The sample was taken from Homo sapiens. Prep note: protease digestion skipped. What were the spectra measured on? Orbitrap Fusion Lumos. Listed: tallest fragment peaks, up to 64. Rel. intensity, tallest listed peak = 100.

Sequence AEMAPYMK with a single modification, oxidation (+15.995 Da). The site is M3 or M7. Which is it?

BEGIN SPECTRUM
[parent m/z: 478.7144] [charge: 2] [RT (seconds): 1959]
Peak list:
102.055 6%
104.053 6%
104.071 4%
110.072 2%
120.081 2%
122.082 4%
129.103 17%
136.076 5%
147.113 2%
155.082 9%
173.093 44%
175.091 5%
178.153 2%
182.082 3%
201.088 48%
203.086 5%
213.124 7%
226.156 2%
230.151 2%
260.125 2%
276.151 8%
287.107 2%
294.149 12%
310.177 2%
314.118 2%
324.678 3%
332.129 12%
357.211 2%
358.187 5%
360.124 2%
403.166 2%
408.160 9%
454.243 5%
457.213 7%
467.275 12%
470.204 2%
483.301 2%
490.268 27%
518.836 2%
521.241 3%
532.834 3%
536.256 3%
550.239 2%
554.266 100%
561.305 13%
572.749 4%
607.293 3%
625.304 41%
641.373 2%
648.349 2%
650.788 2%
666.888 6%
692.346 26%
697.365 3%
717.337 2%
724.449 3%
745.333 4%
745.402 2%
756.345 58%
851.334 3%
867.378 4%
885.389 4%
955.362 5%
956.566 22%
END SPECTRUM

Answer: M7 (AEMAPYM(ox)K). b3 at 332.129, y4 at 554.266 and y5 at 625.304 can be explained by M7 but not by M3.

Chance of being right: 99%
Assigned peaks:
* 102.055 = imm E
* 104.053 = imm M
* 129.103 = y1-H2O
* 136.076 = imm Y
* 147.113 = y1
* 173.093 = a2
* 175.091 = internal-MA-CO
* 201.088 = b2
* 203.086 = internal-MA
* 230.151 = y2-CH4SO
* 294.149 = y2
* 314.118 = b3-H2O
* 332.129 = b3
* 403.166 = b4
* 408.160 = internal-PYM(ox)
* 457.213 = y3
* 470.204 = precursor-NH3++
* 490.268 = y4-CH4SO
* 536.256 = y4-H2O
* 554.266 = y4
* 561.305 = y5-CH4SO
* 625.304 = y5
* 692.346 = y6-CH4SO
* 756.345 = y6
* 867.378 = y7-H2O
* 885.389 = y7